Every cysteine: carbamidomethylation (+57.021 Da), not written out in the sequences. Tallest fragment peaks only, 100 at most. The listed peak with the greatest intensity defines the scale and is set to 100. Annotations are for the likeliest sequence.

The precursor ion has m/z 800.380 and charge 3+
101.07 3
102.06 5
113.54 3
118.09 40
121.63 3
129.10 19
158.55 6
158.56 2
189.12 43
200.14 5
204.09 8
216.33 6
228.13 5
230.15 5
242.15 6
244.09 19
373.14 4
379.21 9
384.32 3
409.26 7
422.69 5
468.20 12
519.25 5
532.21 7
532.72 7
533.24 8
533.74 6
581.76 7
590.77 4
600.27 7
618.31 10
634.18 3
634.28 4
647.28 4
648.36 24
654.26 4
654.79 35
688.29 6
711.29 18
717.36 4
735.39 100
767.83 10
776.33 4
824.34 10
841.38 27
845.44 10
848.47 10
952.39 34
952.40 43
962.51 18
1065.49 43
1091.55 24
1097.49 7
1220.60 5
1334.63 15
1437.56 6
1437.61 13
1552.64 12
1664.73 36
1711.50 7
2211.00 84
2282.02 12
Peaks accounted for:
y1	118.09
y2	189.12
y6	648.36
y7	735.39
y8	848.47
y9	962.51
y10	1091.55
y11	1220.60
y12	1334.63
b2	242.15
b3	379.21
b7	824.34
b8	952.40
b9	1065.49
b9^2	533.24
b11^2	654.79
b12	1437.61
b13^2	776.33
b14	1664.73
b19	2211.00
b20	2282.02
b6-17	647.28
b8-17^2	468.20
b10-17^2	581.76
b13-17^2	767.83
b19-17^2	1097.49
internal LN-28	200.14
internal LN	228.13
internal TK	230.15
internal NE	244.09
internal NEE	373.14
Imm-Q	101.07
Imm-E	102.06
Suggested sequence: IQHNGNCQLNEENLSTKTEAV
Est. probability: 99%
PTMs: only the fixed ones
Calculated monoisotopic mass: 2398.1183 Da
Bonds covered: 13 of 20
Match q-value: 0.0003
Source protein: Splicing regulatory glutamine/lysine-rich protein 1 (SREK1, Q8WXA9)
Protein's organism: Homo sapiens
Measured neutral mass: 2398.118 Da

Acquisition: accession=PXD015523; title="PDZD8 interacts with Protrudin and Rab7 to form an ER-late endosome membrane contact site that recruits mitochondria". Biological source: Homo sapiens. Sample details: strain: HCT116; material: cells; treatment: DSP crosslinking; extract: immunoprecipitation, on-bead tryptic digest. Digestion protease: trypsin. Note that the instrument was Q Exactive Plus. These are deconvoluted peaks, so an ion of higher charge, the precursor included, can appear at its 1+ m/z.